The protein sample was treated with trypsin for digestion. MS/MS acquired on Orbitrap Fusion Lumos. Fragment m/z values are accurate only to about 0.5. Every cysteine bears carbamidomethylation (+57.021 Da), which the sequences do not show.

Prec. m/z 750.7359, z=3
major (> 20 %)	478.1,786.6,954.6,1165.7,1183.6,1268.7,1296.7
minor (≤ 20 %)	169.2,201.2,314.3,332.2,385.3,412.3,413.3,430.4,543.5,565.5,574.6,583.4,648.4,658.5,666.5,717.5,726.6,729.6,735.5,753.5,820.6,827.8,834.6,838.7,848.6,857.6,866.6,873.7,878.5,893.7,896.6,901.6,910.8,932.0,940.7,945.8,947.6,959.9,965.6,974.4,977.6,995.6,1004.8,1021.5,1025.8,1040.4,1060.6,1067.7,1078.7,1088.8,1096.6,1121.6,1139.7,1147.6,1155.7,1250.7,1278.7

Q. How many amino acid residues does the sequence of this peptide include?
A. Residue count: 22.

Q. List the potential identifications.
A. EAMVPRPDVTSIPAGADLAAIR (high, 99%)

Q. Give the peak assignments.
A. 201.2 = b2, 314.3 = b3-H2O, 332.2 = b3, 430.4 = y4, 478.1 = y10²⁺, 543.5 = y5, 658.5 = y6, 666.5 = b6-H2O, 729.6 = y7, 735.5 = y15²⁺, 786.6 = y8, 857.6 = y9, 878.5 = b8-H2O, 896.6 = b8, 910.8 = y18²⁺, 954.6 = y10, 977.6 = b9-H2O, 995.6 = b9, 1025.8 = y20²⁺, 1067.7 = y11, 1078.7 = b10-H2O, 1096.6 = b10, 1165.7 = b11-H2O, 1183.6 = b11, 1278.7 = b12-H2O, 1296.7 = b12

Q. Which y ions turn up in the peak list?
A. y4, y5, y6, y7, y8, y9, y10, y11, y15, y18 and y20.

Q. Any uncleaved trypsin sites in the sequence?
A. No, none.